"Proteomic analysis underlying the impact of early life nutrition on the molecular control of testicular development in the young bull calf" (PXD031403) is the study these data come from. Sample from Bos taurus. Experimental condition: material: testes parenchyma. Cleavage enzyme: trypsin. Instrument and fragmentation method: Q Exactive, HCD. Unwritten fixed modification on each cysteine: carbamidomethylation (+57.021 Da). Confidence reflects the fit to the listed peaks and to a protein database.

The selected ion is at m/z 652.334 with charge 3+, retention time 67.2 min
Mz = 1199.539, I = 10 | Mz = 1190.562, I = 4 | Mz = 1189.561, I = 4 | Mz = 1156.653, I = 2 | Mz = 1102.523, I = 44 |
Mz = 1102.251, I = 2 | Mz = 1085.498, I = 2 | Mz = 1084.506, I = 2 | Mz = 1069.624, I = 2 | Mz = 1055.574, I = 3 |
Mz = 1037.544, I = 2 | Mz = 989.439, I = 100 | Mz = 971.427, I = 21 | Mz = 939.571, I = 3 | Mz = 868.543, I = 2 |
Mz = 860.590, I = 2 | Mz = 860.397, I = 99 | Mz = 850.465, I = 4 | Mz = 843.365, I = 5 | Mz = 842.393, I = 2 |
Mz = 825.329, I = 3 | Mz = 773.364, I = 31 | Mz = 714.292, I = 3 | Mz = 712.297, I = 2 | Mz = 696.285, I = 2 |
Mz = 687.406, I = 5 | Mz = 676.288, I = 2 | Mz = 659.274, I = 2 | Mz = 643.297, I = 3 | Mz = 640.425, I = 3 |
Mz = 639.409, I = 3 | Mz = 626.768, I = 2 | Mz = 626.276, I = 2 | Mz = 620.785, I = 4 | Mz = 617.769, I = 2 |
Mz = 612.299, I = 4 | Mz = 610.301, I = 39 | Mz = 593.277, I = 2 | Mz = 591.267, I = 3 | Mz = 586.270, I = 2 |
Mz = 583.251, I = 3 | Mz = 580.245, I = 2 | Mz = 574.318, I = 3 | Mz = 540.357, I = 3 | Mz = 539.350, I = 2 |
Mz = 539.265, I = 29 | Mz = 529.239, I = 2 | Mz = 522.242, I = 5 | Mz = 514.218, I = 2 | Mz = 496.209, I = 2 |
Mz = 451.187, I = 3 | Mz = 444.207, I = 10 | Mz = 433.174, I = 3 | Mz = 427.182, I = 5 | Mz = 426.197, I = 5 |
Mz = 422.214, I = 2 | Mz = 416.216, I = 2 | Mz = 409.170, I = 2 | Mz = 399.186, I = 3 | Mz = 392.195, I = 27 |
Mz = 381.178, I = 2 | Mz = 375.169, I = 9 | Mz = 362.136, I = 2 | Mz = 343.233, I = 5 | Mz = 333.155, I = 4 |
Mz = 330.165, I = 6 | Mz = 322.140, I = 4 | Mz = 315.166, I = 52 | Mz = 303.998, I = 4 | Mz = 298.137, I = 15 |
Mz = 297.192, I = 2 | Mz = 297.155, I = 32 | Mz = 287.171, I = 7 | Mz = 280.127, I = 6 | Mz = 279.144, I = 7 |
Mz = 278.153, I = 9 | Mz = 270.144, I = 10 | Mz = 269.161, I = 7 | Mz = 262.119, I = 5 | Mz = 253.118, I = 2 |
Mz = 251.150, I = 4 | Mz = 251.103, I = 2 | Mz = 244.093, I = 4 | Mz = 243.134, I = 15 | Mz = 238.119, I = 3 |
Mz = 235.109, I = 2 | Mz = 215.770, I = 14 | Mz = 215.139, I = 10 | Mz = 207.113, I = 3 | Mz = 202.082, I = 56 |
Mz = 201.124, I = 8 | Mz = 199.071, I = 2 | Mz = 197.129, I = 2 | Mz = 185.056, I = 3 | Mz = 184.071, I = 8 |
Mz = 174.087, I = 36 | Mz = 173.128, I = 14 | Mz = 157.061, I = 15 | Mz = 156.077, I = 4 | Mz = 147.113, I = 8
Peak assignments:
mz,ion
147.113,y1+ +K
574.318,y5+
687.406,y6+ +L
850.465,y7+ +Y
422.214,b4+
Candidates:
#1 LNGHPITEDQYLENALK [0.90]
Intensity explained: 2%
Backbone bonds with an ion: 5 of 16
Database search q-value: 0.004
Measured neutral mass: 1953.980 Da
Likely co-fragmented peptide: NSLESYAFNMK, charge 2, m/z 652.30; its peaks: b2+ 202.082, y2+ 278.153, b3+ 315.166, y3+ 392.195, b4+ 444.207, y4+ 539.265, y5+ 610.301, y6+ 773.364, y7+ 860.397, y8+ 989.439, y9+ 1102.523, y10+ 1189.561